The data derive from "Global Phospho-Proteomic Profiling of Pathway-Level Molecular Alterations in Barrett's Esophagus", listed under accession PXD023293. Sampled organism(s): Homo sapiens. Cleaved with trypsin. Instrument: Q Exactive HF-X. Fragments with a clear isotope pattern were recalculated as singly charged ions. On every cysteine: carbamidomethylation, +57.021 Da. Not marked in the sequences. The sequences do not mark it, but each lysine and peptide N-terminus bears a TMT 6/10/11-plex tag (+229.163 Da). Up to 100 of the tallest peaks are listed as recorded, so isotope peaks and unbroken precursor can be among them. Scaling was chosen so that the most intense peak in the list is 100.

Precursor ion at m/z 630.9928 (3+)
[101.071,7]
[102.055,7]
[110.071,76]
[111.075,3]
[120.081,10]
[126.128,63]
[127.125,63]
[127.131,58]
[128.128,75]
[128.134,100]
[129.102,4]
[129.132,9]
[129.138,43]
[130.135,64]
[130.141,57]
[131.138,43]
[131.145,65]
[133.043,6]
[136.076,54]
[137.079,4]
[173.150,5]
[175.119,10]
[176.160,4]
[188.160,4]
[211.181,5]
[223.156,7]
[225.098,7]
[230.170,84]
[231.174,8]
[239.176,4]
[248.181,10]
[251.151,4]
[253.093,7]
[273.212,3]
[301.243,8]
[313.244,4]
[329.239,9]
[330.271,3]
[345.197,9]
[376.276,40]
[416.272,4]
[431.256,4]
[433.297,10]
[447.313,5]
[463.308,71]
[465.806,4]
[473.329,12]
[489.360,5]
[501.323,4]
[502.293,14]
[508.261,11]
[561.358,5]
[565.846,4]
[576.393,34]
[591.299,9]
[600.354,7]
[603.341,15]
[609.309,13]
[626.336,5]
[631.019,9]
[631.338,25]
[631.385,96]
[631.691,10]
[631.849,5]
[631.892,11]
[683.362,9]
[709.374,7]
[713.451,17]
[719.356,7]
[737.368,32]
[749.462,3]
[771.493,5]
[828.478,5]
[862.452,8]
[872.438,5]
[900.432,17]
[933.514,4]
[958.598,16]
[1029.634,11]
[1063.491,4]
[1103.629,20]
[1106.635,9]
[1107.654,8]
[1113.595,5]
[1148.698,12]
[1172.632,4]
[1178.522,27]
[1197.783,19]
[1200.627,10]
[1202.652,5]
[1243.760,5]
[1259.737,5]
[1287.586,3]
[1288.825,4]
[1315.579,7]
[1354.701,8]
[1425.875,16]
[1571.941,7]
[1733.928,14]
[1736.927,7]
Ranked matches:
1. DYTQYYDHISK (confidence 0.99)
Mods: only the fixed ones; Molecular formula: C81[13C]8H129N17[15N]2O26; Calculated monoisotopic mass: 1889.9565 Da; Bond coverage: 10 of 10; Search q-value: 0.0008; Source protein: Translation initiation factor eIF2 assembly protein (CDC123, O75794); Protein positions: 194-204; Organism: Homo sapiens; Observed mass: 1889.957 Da; Residues the ladder does not order: none
Ion assignments:
immonium Q: 101.071
immonium H: 110.071
immonium H M+1: 111.075
tag reporter: 126.128
tag reporter: 127.125
tag reporter: 127.131
tag reporter: 128.128
tag reporter: 128.134
tag reporter: 129.132
tag reporter: 129.138
tag reporter: 130.135
tag reporter: 130.141
tag reporter: 131.138
tag reporter: 131.145
immonium Y: 136.076
immonium Y M+1: 137.079
y2-18^2: 223.156
DH-28 internal: 225.098
whole tag: 230.170
whole tag M+1: 231.174
HI internal: 251.151
DH internal: 253.093
b1: 345.197
y1: 376.276
y2: 463.308
b2: 508.261
y3: 576.393
b3-18: 591.299
b3: 609.309
a4: 709.374
y4: 713.451
b4-18: 719.356
b4: 737.368
y5: 828.478
a5: 872.438
b5: 900.432
b6: 1063.491
b7: 1178.522
a8: 1287.586
b8: 1315.579